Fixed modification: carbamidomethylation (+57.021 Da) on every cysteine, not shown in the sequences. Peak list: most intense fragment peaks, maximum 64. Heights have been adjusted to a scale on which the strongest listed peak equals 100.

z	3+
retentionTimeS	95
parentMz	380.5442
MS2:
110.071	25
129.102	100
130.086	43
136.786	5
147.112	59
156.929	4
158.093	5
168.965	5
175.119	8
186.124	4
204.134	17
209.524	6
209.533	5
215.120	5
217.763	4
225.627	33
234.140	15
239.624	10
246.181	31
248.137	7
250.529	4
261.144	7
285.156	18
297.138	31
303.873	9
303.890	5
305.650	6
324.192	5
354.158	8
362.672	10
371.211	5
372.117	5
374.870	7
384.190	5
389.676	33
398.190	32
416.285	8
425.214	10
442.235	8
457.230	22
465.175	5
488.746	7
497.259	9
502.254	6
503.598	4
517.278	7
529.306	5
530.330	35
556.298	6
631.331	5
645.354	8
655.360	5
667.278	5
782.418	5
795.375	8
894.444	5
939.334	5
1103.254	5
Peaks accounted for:
y1 +K	147.112
y2 +V	246.181
y4 +AV	416.285
y5 +N	530.330
y6 +N(deam)	645.354
y7 +H	782.418
y8^2 +T	442.235
b4^2	248.137
b5^2 +N(deam)	305.650
b6^2 +N	362.672
b7 +A	795.375
b7^2	398.190
b8 +V	894.444
b9^2 +V	497.259
y1-18	129.102
y1-17	130.086
b4-17^2	239.624
b5-17^2	297.138
b6-17^2	354.158
b7-17^2	389.676
b9-17^2	488.746
precursor-17^3	374.870
int NAV	285.156
imm(H)	110.071
Sequences that fit:
  KQTHN(deam)NAVVK 0.98
Modified residues: deamidation on N5 | Elemental formula: C48H82N16O16 | Precursor error: +1.1 ppm | Explained intensity: 67% | Bond coverage: 8 of 9 | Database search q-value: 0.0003 | Source protein: Hexokinase-1 (HK1, P19367) | Protein positions: 501-510 | Organism: Homo sapiens | Neutral mass: 1138.611 Da | Order not shown by the fragments: K1-Q2

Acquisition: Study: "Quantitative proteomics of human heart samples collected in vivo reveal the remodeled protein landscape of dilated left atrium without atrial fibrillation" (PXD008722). The specimen is from Homo sapiens. Sample details: material: right atrium biopsy; clinical group: mitral valve regurgitation; fraction: 5. Digestion protease: trypsin. The mass spectrometer used was Q Exactive, with HCD as the fragmentation method.